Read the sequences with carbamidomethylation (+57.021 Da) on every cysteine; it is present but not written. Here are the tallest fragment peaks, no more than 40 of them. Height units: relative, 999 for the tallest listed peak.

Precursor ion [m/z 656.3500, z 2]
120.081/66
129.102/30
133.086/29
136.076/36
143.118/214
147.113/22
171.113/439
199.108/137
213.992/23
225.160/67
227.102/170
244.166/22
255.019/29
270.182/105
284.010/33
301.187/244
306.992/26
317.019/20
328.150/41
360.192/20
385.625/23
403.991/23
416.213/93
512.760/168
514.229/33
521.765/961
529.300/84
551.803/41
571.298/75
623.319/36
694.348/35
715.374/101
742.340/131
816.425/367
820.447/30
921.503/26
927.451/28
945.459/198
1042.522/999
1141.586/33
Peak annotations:
ion	m/z
y1 +K	147.113
y2 +P	244.166
y3 +G	301.187
y4 +D	416.213
y5 +I	529.300
y6 +W	715.374
y7 +T	816.425
y9 +PE	1042.522
y9++	521.765
y10 +V	1141.586
y10++	571.298
b2 +GI	171.113
b3 +V	270.182
y1-H2O	129.102
y8-H2O	927.451
y9-H2O++	512.760
a2	143.118
PE-CO internal	199.108
PE internal	227.102
PET internal	328.150
PETW internal	514.229
PETWID internal	742.340
Proposed sequence: GIVPETWIDGPK
Match confidence: 99%
Other contenders: none
Elemental formula: C61H94N14O18 | Share of listed intensity explained: 86% | Bonds covered: 9 of 11 | Source protein: Large ribosomal subunit protein uL24m (MRPL24, Q96A35) | Species: Homo sapiens | Neutral mass: 1310.685 Da | Order not shown by the fragments: G1-I2, P4-E5

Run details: The specimen is from Homo sapiens. Precursor fragmentation: HCD.